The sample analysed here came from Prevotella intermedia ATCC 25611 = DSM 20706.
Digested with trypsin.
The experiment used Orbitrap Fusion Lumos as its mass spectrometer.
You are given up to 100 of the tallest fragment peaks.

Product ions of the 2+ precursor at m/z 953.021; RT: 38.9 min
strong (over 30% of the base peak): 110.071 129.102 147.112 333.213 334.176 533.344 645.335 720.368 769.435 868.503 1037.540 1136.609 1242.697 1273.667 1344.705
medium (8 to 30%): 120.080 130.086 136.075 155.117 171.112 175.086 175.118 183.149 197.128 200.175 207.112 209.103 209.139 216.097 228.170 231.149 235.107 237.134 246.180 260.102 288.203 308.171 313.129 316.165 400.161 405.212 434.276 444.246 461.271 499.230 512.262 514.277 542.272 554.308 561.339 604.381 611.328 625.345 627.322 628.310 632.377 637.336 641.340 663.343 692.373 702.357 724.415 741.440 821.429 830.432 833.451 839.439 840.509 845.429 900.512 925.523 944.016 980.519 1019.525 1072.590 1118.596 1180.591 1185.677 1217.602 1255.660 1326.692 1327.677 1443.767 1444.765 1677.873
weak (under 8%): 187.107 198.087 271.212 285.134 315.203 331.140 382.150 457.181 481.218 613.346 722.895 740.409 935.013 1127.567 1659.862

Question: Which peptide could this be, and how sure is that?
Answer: KVSFVAHVGFLGW[+15.9949]QSVK
Match confidence: strong, 90%

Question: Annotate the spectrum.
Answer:
147.112  y_1
246.180  y_2
333.213  y_3
461.271  y_4
663.343  y_5
720.368  y_6
833.451  y_7
980.519  y_8
1037.540  y_9
1136.609  y_10
1273.667  y_11
637.336  y_11++
1344.705  y_12
1443.767  y_13
1677.873  y_15
839.439  y_15++
228.170  b_2
315.203  b_3
561.339  b_5
632.377  b_6
769.435  b_7
868.503  b_8
925.523  b_9
1072.590  b_10
1185.677  b_11
1242.697  b_12
1444.765  b_13
722.895  b_13++
1659.862  b_15
830.432  b_15++
129.102  y_1-H2O
130.086  y_1-NH3
444.246  y_4-NH3
645.335  y_5-H2O
702.357  y_6-H2O
1019.525  y_9-H2O
1118.596  y_10-H2O
1255.660  y_11-H2O
1326.692  y_12-H2O
1327.677  y_12-NH3
821.429  b_15-H2O++
200.175  a_2
533.344  a_5
604.381  a_6
741.440  a_7
840.509  a_8
944.016  parent-H2O++
171.112  internal VA
187.107  internal VS
198.087  internal QS-H2O
207.112  internal SF-CO
209.103  internal AH
209.139  internal HV-CO
216.097  internal QS
235.107  internal SF
237.134  internal HV
260.102  internal GW[+15.9949]
308.171  internal VAH
316.165  internal VSF-H2O
331.140  internal W[+15.9949]Q
334.176  internal VSF
405.212  internal SFVA
110.071  imm H
120.080  imm F

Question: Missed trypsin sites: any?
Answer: After K1; 1 in total.